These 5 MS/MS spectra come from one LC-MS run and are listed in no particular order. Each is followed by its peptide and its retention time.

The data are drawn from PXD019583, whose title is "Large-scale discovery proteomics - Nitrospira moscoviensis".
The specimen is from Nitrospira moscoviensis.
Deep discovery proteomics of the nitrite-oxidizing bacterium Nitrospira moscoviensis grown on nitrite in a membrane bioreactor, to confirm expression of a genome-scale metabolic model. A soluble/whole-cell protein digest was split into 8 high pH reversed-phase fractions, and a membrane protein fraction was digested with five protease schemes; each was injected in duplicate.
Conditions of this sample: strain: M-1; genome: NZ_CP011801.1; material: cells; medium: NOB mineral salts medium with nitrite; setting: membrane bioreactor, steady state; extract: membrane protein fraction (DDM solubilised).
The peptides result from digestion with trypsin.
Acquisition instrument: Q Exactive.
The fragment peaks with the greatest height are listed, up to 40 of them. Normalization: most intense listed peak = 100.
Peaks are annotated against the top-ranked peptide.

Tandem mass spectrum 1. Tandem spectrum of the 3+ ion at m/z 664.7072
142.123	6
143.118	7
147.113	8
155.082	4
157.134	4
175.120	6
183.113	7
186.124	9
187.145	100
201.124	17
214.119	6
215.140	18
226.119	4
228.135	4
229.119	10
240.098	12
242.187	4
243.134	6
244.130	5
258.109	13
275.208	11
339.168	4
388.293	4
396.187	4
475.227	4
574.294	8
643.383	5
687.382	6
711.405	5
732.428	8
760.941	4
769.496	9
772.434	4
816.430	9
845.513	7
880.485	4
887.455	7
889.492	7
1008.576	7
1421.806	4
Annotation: 147.113 (y1 +K); 275.208 (y2 +K); 388.293 (y3 +I); 732.428 (y6 +SEQ); 845.513 (y7 +L); 1008.576 (y8 +Y); 1421.806 (y12); 711.405 (y12^2); 760.941 (y13^2 +V); 889.492 (y15^2 +EQ); 215.140 (b2 +TI); 880.485 (y15-18^2); 187.145 (a2); 183.113 (internal LS-18); 201.124 (internal LS); 228.135 (internal QV); 229.119 (internal LD); 240.098 (internal EQ-18); 242.187 (internal IK); 243.134 (internal IE); 244.130 (internal DK); 258.109 (internal EQ)
Best hit: TIEQVGLDKYLSEQIKK
Posterior probability: 99%
tR = 24.7 min

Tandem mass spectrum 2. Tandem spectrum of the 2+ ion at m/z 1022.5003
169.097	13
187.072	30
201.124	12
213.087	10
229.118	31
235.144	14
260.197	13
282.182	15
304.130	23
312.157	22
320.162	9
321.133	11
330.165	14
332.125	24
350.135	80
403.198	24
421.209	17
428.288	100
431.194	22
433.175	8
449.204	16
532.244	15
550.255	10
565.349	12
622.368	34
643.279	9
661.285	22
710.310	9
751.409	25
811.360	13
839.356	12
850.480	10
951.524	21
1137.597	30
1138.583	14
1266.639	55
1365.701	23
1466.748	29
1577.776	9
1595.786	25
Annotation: 260.197 (y2 +LK); 428.288 (y4 +PA); 565.349 (y5 +H); 622.368 (y6 +G); 751.409 (y7 +E); 850.480 (y8 +V); 951.524 (y9 +T); 1137.597 (y11 +DA); 1266.639 (y12 +E); 1365.701 (y13 +V); 1466.748 (y14 +T); 1595.786 (y15 +E); 187.072 (b2 +EG); 350.135 (b3 +Y); 449.204 (b4 +V); 1577.776 (y15-18); 332.125 (b3-18); 431.194 (b4-18); 661.285 (b6-18); 421.209 (a4); 169.097 (internal PA); 201.124 (internal TV); 229.118 (internal VE); 282.182 (internal PAL); 312.157 (internal VET-18); 320.162 (internal GYV); 330.165 (internal VET)
Best hit: EGYVETVEDATVEGHPALK
Posterior probability: 99%
tR = 26.0 min

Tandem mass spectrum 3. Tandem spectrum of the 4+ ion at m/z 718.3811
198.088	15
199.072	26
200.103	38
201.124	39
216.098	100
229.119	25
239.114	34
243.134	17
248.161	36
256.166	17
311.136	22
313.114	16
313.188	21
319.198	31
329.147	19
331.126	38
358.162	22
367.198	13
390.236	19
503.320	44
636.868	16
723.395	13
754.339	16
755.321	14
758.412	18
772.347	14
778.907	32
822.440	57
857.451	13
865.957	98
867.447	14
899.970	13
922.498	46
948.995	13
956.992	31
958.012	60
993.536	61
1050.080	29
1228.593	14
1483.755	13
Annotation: 248.161 (y2 +TK); 319.198 (y3 +A); 390.236 (y4 +A); 503.320 (y5 +L); 636.868 (y12^2); 758.412 (y15^2 +AGD); 822.440 (y17^2 +GA); 865.957 (y18^2 +S); 922.498 (y19^2 +L); 958.012 (y20^2 +A); 993.536 (y21^2 +A); 1050.080 (y22^2 +L); 216.098 (b2 +NT); 331.126 (b3 +D); 772.347 (b7); 1483.755 (b16); 857.451 (y18-17^2); 198.088 (b2-18); 199.072 (b2-17); 313.114 (b3-18); 754.339 (b7-18); 755.321 (b7-17); 200.103 (internal AQ); 201.124 (internal LS); 229.119 (internal DL); 243.134 (internal LE); 256.166 (internal LAA); 311.136 (internal EAQ-18); 313.188 (internal AQL); 329.147 (internal EAQ); 358.162 (internal DLE)
Best hit: NTDLEAQLAALSGAAGDKDRLAADLAATK
Posterior probability: 99%
tR = 35.1 min

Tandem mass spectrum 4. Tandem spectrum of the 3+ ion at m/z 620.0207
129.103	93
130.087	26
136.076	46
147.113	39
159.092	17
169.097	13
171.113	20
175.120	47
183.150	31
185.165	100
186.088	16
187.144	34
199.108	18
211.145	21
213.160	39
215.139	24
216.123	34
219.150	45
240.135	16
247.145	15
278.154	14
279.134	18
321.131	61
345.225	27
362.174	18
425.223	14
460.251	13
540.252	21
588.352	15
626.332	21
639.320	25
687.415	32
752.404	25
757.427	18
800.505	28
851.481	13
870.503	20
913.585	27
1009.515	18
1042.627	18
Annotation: 175.120 (y1 +R); 345.225 (y3 +AV); 460.251 (y4 +D); 588.352 (y5 +K); 687.415 (y6 +V); 800.505 (y7 +I); 913.585 (y8 +L); 1042.627 (y9 +E); 213.160 (b2 +IV); 757.427 (b13^2); 185.165 (a2); 362.174 (internal FVD)
Best hit: IVFVDNQELIVKDAVR
Posterior probability: 99%
Likely co-fragmented peptide: GDVRPTPTGQVIVDFMK (3+), giving 147.113 (y1); 278.154 (y2); 425.223 (y3); 540.252 (y4); 626.332 (b6); 639.320 (y5); 752.404 (y6); 1009.515 (b10)
tR = 27.8 min

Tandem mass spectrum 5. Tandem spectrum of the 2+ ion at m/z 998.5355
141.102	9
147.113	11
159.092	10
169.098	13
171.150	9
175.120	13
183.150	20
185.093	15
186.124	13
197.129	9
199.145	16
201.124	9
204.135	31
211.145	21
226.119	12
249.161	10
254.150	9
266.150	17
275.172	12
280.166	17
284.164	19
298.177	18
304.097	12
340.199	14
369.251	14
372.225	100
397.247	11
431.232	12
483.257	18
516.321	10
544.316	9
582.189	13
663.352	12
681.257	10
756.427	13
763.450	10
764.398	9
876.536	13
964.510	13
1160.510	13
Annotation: 147.113 (y1 +K); 204.135 (y2 +G); 275.172 (y3 +A); 372.225 (y4 +P); 663.352 (y6 +YQ); 764.398 (y7 +T); 964.510 (y9 +SL); 211.145 (b2 +LP); 298.177 (b3 +S); 397.247 (b4 +V); 544.316 (b5 +F); 186.124 (y2-18); 483.257 (y5-17); 280.166 (b3-18); 183.150 (a2); 369.251 (a4); 516.321 (a5); 141.102 (internal PA-28); 169.098 (internal PA); 185.093 (internal PS); 201.124 (internal LS); 226.119 (internal QP); 431.232 (internal PSVF)
Best hit: LPSVFLM[Oxidation]DLSLTYQPAGK
Posterior probability: 90%
tR = 37.5 min